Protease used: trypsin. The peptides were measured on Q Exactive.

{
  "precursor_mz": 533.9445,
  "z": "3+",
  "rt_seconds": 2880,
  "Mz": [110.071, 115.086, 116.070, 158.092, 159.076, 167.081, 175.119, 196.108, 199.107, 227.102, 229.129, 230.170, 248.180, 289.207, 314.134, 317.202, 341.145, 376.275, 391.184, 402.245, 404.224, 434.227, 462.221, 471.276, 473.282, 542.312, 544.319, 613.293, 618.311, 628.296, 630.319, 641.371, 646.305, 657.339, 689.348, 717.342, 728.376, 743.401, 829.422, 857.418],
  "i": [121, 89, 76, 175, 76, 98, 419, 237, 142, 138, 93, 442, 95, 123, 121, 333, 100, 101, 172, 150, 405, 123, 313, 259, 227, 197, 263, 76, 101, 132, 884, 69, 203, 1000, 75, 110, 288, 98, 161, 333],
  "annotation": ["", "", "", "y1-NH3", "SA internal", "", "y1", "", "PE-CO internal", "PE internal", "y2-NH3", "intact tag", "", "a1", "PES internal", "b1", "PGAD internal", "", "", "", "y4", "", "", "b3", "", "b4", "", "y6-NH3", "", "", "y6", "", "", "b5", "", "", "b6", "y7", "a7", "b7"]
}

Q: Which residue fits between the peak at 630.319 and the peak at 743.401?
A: The gap amounts to 113.082; the matching residue is leucine or isoleucine (L/I) at residue mass 113.084.

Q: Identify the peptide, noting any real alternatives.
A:
* (tmt)-SPGADAELPESAAR (very strong)

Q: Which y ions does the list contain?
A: y1, y4, y6 and y7.